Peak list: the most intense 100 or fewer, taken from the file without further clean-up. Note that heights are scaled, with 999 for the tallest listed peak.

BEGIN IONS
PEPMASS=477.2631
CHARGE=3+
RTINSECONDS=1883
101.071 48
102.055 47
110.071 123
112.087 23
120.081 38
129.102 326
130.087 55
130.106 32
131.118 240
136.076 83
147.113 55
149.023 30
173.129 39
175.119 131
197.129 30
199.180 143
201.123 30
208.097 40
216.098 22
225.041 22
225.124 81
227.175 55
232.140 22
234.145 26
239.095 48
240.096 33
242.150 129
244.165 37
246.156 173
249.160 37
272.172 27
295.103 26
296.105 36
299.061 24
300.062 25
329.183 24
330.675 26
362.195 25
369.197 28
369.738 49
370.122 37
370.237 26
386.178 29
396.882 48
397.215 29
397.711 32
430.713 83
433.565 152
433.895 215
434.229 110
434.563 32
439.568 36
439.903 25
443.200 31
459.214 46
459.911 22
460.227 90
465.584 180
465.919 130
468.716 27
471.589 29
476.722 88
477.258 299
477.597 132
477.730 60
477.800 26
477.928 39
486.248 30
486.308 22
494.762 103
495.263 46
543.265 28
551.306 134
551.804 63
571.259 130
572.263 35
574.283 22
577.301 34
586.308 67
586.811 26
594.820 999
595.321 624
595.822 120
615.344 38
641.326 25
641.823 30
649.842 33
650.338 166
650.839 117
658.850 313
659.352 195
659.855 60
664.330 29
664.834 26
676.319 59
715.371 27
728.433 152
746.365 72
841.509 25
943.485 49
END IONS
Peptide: LQSLKAEREEAR - 0.99
Modifications: none
Formula: C59H104N20O21
Error: -0.7 ppm
Intensity explained: 48%
Bonds covered: 8 of 11
Protein match: Sperm-associated antigen 5 (SPAG5, Q96R06)
Protein's organism: Homo sapiens
Neutral mass: 1428.767 Da
Ion assignments: y1+ at 175.119, y2+ at 246.156, y5++ at 330.675, y7++ at 430.713, y8++ at 494.762, y9++ at 551.306, y10++ at 594.820, y10+++ at 396.882, y11++ at 658.850, y11+++ at 439.568, b2+ at 242.150, b3+ at 329.183, y8-NH3++ at 486.248, y10-NH3++ at 586.308, y11-H2O++ at 649.842, y11-NH3++ at 650.338, b2-NH3+ at 225.124, precursor-NH3+++ at 471.589, imm. Q at 101.071, imm. E at 102.055, imm. R-NH3 at 112.087, y10+++ M+1 at 397.215, y11+++ M+1 at 439.903, y8++ M+1 at 495.263, y9++ M+1 at 551.804, y10-NH3++ M+1 at 586.811, y10++ M+1 at 595.321, y10++ M+2 at 595.822, y11-NH3++ M+1 at 650.839, y11++ M+1 at 659.352, y11++ M+2 at 659.855

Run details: Species in the dataset: Homo sapiens and Mus musculus. Peptides were generated by digestion with trypsin. MS/MS acquired on Q Exactive.